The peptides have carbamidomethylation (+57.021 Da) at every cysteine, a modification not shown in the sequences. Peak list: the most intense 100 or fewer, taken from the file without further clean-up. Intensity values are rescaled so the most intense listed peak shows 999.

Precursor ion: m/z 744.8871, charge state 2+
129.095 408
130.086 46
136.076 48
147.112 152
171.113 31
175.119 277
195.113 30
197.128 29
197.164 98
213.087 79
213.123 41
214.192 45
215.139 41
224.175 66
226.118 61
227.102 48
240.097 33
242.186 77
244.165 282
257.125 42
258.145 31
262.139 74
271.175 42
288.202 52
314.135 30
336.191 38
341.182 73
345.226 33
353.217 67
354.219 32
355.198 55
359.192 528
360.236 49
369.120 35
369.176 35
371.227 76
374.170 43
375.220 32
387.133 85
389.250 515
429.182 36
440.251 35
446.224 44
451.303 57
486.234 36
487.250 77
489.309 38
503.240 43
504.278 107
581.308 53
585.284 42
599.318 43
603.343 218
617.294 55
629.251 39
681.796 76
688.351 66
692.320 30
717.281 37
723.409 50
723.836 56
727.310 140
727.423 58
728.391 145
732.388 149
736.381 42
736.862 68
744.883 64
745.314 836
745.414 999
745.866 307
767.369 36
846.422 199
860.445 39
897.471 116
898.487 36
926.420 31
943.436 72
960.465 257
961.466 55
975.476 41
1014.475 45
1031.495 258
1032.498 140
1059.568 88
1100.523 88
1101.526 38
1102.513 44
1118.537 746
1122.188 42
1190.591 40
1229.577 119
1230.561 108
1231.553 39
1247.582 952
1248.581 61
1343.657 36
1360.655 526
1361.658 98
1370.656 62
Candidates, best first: {"KLESANNEVDTLR": "99%"}
Mods: none | Molecular formula: C61H105N19O24 | Calculated monoisotopic mass: 1487.7580 Da | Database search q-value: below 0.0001
Identified fragments: 175.119 [y1] | 197.128 [int. TL-H2O] | 214.192 [a2] | 215.139 [int. TL] | 224.175 [b2-H2O] | 242.186 [b2] | 271.175 [y2-NH3] | 288.202 [y2] | 353.217 [b3-H2O] | 354.219 [b3-H2O isotope] | 371.227 [b3] | 389.250 [y3] | 440.251 [b4-H2O] | 487.250 [y4-NH3] | 504.278 [y4] | 603.343 [y5] | 732.388 [y6] | 736.381 [precursor-NH3++] | 744.883 [precursor++] | 846.422 [y7] | 943.436 [y8-NH3] | 960.465 [y8] | 961.466 [y8 isotope] | 1014.475 [y9-NH3] | 1031.495 [y9] | 1032.498 [y9 isotope] | 1100.523 [b10] | 1101.526 [b10 isotope] | 1118.537 [y10] | 1229.577 [y11-H2O] | 1230.561 [y11-NH3] | 1247.582 [y11] | 1248.581 [y11 isotope] | 1343.657 [y12-NH3] | 1360.655 [y12] | 1361.658 [y12 isotope]

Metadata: The sample: organism: Cuerna striata; material: spermatostyles (pooled from several males); extract: SDS-PAGE gel slice, in-gel tryptic digest; fraction: gel slice 2. Digestion: trypsin. Spectra from Orbitrap Fusion Lumos.